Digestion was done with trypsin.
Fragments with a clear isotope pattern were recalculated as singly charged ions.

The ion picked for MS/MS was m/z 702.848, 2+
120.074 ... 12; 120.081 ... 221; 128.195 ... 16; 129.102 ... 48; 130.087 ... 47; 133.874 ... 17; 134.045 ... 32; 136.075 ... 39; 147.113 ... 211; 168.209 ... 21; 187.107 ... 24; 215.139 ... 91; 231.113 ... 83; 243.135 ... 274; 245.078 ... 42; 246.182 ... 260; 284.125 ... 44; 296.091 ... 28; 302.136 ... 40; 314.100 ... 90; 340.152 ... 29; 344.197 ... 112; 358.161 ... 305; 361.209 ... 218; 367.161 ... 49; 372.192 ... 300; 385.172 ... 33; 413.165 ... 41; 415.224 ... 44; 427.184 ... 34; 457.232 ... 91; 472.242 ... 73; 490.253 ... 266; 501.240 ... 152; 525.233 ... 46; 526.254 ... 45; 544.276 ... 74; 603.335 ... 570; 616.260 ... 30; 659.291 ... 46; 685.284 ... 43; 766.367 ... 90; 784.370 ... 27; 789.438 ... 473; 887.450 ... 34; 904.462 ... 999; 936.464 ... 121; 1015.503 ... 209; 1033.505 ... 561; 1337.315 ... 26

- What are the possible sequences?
  [Gln->pyro-Glu]-QFLEDSVLEDVK (confidence 99%)

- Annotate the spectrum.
  147.11 → y1
246.18 → y2
361.21 → y3
490.25 → y4
603.34 → y5
789.44 → y7
904.46 → y8
1033.51 → y9
372.19 → b3
501.24 → b4
616.26 → b5
129.10 → y1-18
130.09 → y1-17
472.24 → y4-18
1015.50 → y9-18
685.28 → b6-18
231.11 → a2
344.20 → a3
187.11 → internal SV
215.14 → internal LE-28
243.14 → internal LE
245.08 → internal ED
284.13 → internal DSV-18
302.14 → internal DSV
340.15 → internal LED-18
358.16 → internal LED
457.23 → internal VLED
120.08 → Imm-F